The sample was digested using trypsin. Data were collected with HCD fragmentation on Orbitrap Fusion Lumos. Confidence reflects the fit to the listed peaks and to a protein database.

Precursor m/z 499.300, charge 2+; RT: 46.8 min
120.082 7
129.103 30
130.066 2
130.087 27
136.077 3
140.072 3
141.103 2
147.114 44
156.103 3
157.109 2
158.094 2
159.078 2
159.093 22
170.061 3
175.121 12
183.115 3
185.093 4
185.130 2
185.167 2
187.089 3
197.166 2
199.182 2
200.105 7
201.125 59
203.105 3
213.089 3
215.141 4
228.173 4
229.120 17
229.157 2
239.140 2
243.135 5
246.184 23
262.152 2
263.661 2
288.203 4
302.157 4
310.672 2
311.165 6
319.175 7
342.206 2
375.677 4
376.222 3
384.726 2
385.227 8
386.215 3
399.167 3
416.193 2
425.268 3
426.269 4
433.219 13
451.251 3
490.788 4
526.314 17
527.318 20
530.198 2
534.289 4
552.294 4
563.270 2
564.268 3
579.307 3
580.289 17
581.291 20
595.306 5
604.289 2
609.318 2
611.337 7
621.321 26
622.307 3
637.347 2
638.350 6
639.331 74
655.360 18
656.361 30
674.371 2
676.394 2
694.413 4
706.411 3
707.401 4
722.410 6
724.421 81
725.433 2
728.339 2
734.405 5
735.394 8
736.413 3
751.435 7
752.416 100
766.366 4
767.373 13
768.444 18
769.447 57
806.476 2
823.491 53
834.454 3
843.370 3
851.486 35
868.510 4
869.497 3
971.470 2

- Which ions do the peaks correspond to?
  b6 752.416; a6 724.421; b5 639.331; a7 823.491; y1 147.114; b7 851.486; y1-H2O 129.103; y1-NH3 130.087; b5-H2O 621.321; y2 246.184; b6-NH3 735.394; a5 611.337; immonium F 120.082; b5-H2O(2+) 311.165; b6-H2O 734.405; y2-H2O 228.173; b4 552.294; precursor-NH3(2+) 490.788; y6 694.413; b4-H2O 534.289; y4-NH3(2+) 215.141; b5-NH3 622.307; b7-NH3 834.454; b3 451.251; y2-NH3 229.157

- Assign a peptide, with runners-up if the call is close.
  RFFTSIVK (almost certain, 99%)

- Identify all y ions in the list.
  y1, y2 and y6.

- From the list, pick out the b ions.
  b3, b4, b5, b6 and b7.